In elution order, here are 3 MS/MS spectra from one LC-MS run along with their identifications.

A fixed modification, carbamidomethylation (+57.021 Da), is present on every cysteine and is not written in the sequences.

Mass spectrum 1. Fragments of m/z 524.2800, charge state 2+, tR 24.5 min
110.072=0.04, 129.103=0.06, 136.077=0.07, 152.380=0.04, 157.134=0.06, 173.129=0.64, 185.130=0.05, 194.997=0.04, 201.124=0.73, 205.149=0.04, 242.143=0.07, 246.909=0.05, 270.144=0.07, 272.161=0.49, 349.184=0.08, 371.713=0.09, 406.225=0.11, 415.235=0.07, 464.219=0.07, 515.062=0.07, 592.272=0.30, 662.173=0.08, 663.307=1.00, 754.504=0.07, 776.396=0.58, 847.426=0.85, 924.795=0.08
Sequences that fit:
  SLALAQDSSR (0.90)
Mods: none
Molecular formula: C42H74N14O17
From protein: Protein FAM53C (FAM53C, Q9NYF3)
Taxon: Homo sapiens
Order not fixed by the main ion series: S1-L2, S8-R10
Explained peaks: LA-28 internal (157.134), a2 (173.129), LA internal (185.130), b2 (201.124), b3 (272.161), y3 (349.184), y4 (464.219), y5 (592.272), y6 (663.307), y7 (776.396), y8 (847.426)

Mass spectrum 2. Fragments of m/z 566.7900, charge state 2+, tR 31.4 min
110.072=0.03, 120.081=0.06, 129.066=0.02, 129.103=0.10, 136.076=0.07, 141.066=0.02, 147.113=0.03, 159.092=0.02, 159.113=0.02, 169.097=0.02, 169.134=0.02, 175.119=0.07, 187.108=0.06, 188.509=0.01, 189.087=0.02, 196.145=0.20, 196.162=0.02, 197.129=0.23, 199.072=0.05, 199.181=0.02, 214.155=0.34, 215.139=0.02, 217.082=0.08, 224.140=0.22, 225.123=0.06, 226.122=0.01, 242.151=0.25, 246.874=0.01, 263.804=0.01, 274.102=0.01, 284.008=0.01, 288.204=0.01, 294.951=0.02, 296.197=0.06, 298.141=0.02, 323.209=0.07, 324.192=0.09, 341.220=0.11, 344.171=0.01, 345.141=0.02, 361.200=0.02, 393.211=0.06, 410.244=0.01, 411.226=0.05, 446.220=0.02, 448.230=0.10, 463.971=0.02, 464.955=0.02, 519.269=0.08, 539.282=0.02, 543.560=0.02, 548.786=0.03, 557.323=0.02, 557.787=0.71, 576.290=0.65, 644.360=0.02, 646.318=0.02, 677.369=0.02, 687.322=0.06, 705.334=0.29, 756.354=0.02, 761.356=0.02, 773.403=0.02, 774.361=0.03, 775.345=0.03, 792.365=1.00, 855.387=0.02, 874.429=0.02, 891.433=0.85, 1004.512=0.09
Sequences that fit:
  QLVSEGASWR (0.99)
Mods: none
Molecular formula: C49H77N15O16
From protein: Protein FAM53C (FAM53C, Q9NYF3)
Taxon: Homo sapiens
Order not fixed by the main ion series: none
Explained peaks: GA internal (129.066), immonium W (159.092), VS-28 internal (159.113), VS-18 internal (169.097), y1 (175.119), VS internal (187.108), SE-28 internal (189.087), SE-18 internal (199.072), a2 (214.155), SE internal (217.082), b2-18 (224.140), b2-17 (225.123), b2 (242.151), SEG internal (274.102), b3-18 (323.209), b3-17 (324.192), b3 (341.220), y2-17 (344.171), SEGA internal (345.141), y2 (361.200), b4-18 (410.244), b4-17 (411.226), y8^2+ (446.220), y3 (448.230), y4 (519.269), b5-18 (539.282), p-18^2+ (557.787), y5 (576.290), y6-18 (687.322), y6 (705.334), y7-18 (774.361), y7-17 (775.345), y7 (792.365), y8 (891.433), y9 (1004.512)

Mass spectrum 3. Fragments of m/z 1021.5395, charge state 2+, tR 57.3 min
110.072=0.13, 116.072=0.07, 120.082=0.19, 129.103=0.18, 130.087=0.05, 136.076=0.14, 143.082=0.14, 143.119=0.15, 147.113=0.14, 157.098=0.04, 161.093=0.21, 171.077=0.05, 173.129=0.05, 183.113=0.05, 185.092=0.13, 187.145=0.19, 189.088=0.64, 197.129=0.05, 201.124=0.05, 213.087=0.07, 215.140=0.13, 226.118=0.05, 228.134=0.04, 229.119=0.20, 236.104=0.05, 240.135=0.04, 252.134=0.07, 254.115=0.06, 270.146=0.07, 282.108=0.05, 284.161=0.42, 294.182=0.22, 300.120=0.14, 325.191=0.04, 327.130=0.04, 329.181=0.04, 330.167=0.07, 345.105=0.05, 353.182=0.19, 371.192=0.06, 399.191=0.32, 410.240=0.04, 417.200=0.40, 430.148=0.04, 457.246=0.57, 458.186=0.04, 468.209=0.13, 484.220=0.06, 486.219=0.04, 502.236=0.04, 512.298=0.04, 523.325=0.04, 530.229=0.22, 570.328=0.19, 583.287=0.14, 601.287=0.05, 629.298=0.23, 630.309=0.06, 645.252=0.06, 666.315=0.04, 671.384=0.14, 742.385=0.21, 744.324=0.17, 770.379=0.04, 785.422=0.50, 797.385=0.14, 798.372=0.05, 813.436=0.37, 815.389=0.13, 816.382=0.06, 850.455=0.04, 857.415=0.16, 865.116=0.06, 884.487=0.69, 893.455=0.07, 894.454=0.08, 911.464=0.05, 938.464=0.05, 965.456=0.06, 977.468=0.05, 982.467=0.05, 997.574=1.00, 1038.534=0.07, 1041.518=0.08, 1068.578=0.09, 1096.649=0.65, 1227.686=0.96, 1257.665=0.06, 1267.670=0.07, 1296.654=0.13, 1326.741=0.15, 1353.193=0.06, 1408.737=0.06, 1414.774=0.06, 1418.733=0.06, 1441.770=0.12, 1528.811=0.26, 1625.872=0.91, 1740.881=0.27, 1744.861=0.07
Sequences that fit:
  STIDPSSVM(ox)VLVNIIYFK (0.90)
Mods: oxidation on M9
Molecular formula: C94H152N20O28S
Order not fixed by the main ion series: S1-T2, I3-D4, P5-S6, S7-I14
Explained peaks: immonium F (120.082), y1-18 (129.103), y1-17 (130.087), immonium Y (136.076), y1 (147.113), a2 (161.093), b2-18 (171.077), b2 (189.088), DPS-18 internal (282.108), b3-18 (284.161), y2 (294.182), DPS internal (300.120), TID internal (330.167), PSSV internal (371.192), b4-18 (399.191), b4 (417.200), y3 (457.246), y4 (570.328), b6 (601.287)

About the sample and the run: Species of origin: Homo sapiens. Fragmentation method: HCD.